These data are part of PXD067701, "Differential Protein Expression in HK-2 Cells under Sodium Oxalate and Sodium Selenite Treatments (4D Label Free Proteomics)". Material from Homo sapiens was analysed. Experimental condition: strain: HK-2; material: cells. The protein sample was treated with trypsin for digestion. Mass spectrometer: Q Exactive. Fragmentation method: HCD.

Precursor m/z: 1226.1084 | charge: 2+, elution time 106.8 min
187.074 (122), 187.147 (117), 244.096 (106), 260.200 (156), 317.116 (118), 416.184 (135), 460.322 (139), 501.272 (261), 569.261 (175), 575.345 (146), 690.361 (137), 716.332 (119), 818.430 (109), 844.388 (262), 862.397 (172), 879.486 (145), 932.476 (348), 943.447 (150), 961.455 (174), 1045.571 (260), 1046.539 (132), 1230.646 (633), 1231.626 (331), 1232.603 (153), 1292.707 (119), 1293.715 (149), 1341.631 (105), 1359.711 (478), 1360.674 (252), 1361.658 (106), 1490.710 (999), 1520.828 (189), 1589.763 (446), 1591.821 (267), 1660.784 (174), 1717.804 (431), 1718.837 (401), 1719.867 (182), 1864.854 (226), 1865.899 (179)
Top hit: TLGEGEFGAVMEGQLNQDDSILK (90%)
Mods: none; Chemical formula: C104H167N27O39S; Mass error: +15.8 ppm; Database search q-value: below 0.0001; Protein: Tyrosine-protein kinase receptor UFO (AXL, P30530); Residues: 541-563; Measured neutral mass: 2450.202 Da; Order not fixed by the main ion series: T1-A9, G13-Q14, S20-I21, L22-K23
Peak labels: int(GE) 187.07, a2+ 187.15, int(QD) 244.10, y2+ 260.20, y4+ 460.32, b6-H2O+ 569.26, y5+ 575.35, y6+ 690.36, b7-H2O+ 716.33, y7+ 818.43, b9-H2O+ 844.39, b9+ 862.40, y8+ 932.48, b10-H2O+ 943.45, b10+ 961.46, y9+ 1045.57, y11+ 1230.65, y12+ 1359.71, y13+ 1490.71, y14+ 1589.76